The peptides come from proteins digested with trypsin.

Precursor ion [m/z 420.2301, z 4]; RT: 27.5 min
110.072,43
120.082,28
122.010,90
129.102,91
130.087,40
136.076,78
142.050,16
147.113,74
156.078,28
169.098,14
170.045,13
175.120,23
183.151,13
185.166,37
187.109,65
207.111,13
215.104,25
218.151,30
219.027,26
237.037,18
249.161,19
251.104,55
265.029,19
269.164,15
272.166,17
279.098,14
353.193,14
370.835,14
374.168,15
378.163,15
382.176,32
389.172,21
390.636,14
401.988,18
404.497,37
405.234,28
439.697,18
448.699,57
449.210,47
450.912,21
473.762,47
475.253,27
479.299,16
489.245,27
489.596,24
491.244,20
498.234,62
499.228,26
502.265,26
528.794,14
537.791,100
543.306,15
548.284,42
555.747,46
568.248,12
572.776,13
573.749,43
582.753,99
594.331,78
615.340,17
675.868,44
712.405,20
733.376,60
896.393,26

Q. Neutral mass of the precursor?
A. 1676.891 Da [(m/z − 1.00728) × 4].

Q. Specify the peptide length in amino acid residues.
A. 13 residues in total.

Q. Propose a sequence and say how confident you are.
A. IVDYIQHHFRPPR
Confidence: 0.99
Alternative assignments: n/a

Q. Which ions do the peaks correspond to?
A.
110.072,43 [imm H]
120.082,28 [imm F]
122.010,90 [n/a]
129.102,91 [n/a]
130.087,40 [n/a]
136.076,78 [imm Y]
142.050,16 [n/a]
147.113,74 [n/a]
156.078,28 [n/a]
169.098,14 [n/a]
170.045,13 [n/a]
175.120,23 [y1]
183.151,13 [n/a]
185.166,37 [a2]
187.109,65 [n/a]
207.111,13 [n/a]
215.104,25 [n/a]
218.151,30 [n/a]
219.027,26 [n/a]
237.037,18 [n/a]
249.161,19 [n/a]
251.104,55 [n/a]
265.029,19 [n/a]
269.164,15 [n/a]
272.166,17 [n/a]
279.098,14 [n/a]
353.193,14 [n/a]
370.835,14 [n/a]
374.168,15 [n/a]
378.163,15 [n/a]
382.176,32 [n/a]
389.172,21 [n/a]
390.636,14 [n/a]
401.988,18 [n/a]
404.497,37 [n/a]
405.234,28 [y6^2]
439.697,18 [n/a]
448.699,57 [n/a]
449.210,47 [n/a]
450.912,21 [y10^3]
473.762,47 [y7^2]
475.253,27 [n/a]
479.299,16 [n/a]
489.245,27 [y11^3]
489.596,24 [n/a]
491.244,20 [b4]
498.234,62 [n/a]
499.228,26 [n/a]
502.265,26 [n/a]
528.794,14 [n/a]
537.791,100 [y8^2]
543.306,15 [n/a]
548.284,42 [n/a]
555.747,46 [n/a]
568.248,12 [n/a]
572.776,13 [n/a]
573.749,43 [n/a]
582.753,99 [n/a]
594.331,78 [y9^2]
615.340,17 [n/a]
675.868,44 [y10^2]
712.405,20 [n/a]
733.376,60 [y11^2]
896.393,26 [n/a]